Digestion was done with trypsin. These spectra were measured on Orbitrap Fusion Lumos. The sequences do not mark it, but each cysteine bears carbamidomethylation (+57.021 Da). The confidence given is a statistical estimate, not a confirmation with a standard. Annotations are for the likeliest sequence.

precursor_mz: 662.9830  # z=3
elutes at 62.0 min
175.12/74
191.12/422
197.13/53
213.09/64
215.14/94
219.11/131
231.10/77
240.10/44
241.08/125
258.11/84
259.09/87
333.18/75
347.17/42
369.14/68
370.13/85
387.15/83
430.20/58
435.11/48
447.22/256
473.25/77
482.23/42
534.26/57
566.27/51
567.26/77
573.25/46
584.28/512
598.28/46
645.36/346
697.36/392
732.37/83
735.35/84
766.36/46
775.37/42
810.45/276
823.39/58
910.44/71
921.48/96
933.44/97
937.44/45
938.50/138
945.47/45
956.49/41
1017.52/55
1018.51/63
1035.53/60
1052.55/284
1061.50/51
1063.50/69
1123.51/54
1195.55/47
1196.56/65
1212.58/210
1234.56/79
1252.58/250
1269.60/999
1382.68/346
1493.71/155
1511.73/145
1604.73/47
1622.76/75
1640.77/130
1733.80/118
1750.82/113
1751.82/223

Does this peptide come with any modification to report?
No modification to report.

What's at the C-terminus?
Lysine, symbol K.

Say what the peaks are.
191.12 [a2], 219.11 [b2], 231.10 [internal EE-CO], 240.10 [internal QE-H2O], 241.08 [internal EE-H2O], 258.11 [internal QE], 259.09 [internal EE], 333.18 [y3], 347.17 [b3], 369.14 [internal QEE-H2O], 387.15 [internal QEE], 430.20 [y4-NH3], 447.22 [y4], 566.27 [y5-H2O], 567.26 [y5-NH3], 584.28 [y5], 598.28 [y10-NH3 2+], 697.36 [y6], 810.45 [y7], 921.48 [y8-NH3], 938.50 [y8], 1035.53 [y9-NH3], 1052.55 [y9], 1195.55 [y10-NH3], 1196.56 [y10-NH3 isotope], 1212.58 [y10], 1252.58 [y11-NH3], 1269.60 [y11], 1382.68 [y12], 1493.71 [y13-H2O], 1511.73 [y13], 1622.76 [y14-H2O], 1640.77 [y14], 1750.82 [y15-H2O], 1751.82 [y15-H2O isotope]

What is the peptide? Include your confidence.
AFQEEIGCNQLLHNGEK (confident)